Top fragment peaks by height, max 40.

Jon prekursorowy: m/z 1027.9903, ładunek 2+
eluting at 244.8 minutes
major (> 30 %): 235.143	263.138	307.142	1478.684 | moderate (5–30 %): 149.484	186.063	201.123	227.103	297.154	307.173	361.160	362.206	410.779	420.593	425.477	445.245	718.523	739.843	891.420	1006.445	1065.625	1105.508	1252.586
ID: YVVTNPEFVDNVEEIC[+57.0215]K
ID confidence: 99%
Not ruled out: none
Elemental formula: C91H139N21O31S
Monoisotopic mass: 2053.9667 Da
Intensity explained: 82%
Cleavages seen: 8 of 16
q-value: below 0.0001
Precursor neutral mass: 2053.966 Da
Explained peaks: 263.138 (b2), 1478.684 (y12), 307.142 (y2), 235.143 (a2), 362.206 (b3), 1006.445 (y8), 891.420 (y7), 445.245 (b4-H2O), 739.843 (y12++), 1105.508 (y9), 227.103 (int(PE)), 1252.586 (y10), 201.123 (int(VT))

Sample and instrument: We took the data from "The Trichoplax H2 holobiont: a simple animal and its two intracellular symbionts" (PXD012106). Source organism: Trichoplax sp. H2. The peptides come from proteins digested with trypsin. Tandem mass spectra were obtained on Q Exactive by means of HCD fragmentation.